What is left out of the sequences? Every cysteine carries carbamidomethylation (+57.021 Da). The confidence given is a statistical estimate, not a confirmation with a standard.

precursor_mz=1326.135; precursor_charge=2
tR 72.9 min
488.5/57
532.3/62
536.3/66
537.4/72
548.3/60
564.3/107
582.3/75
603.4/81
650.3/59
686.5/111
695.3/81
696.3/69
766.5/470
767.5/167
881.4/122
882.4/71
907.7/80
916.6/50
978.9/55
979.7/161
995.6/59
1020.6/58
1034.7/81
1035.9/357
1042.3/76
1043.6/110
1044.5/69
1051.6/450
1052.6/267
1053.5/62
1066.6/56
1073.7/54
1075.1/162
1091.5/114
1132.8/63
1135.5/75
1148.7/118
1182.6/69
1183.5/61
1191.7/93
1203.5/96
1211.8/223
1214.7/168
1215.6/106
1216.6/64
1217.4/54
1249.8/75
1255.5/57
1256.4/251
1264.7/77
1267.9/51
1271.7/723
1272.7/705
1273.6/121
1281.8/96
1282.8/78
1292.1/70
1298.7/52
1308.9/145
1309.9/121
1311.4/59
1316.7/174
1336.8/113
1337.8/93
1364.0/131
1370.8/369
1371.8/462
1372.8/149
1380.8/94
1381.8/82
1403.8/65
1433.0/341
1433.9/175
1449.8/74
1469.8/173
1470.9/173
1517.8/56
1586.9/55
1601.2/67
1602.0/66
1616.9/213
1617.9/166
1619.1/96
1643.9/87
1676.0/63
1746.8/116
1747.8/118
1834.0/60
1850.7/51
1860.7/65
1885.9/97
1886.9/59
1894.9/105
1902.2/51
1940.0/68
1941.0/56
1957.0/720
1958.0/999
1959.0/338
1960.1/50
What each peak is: y4 at 532.3, y5 at 603.4, y6 at 766.5, y7 at 881.4, y9 at 1051.6, y10 at 1214.7, y11 at 1271.7, y12 at 1370.8, y13 at 1469.8, y14 at 1616.9, y17 at 1957.0, y18^2 at 1035.9, b5 at 582.3, b6 at 695.3, b10 at 1182.6, b11 at 1281.8, b12 at 1380.8, b17 at 1885.9, y9-NH3 at 1034.7, y17-NH3 at 1940.0, b5-H2O at 564.3, b11-NH3 at 1264.7, y6 iso1 at 767.5, y7 iso1 at 882.4, y9 iso1 at 1052.6, b10 iso1 at 1183.5, y10 iso1 at 1215.6, y11 iso1 at 1272.7, b11 iso1 at 1282.8, b12 iso1 at 1381.8, y13 iso1 at 1470.9, y14 iso1 at 1617.9, b17 iso1 at 1886.9, y17-NH3 iso1 at 1941.0, y17 iso1 at 1958.0
Candidates:
1. YVGFDIPNEFVVGYGLDYAGHYR 0.99
Modified residues: none | Species: Cutibacterium granulosum

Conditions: Material from Cutibacterium granulosum DSM 20700 was analysed. The proteins underwent trypsin digestion. Instrument = Orbitrap Fusion Lumos; fragmentation = CID. Fragment masses are of low resolution, good to about 0.5 m/z.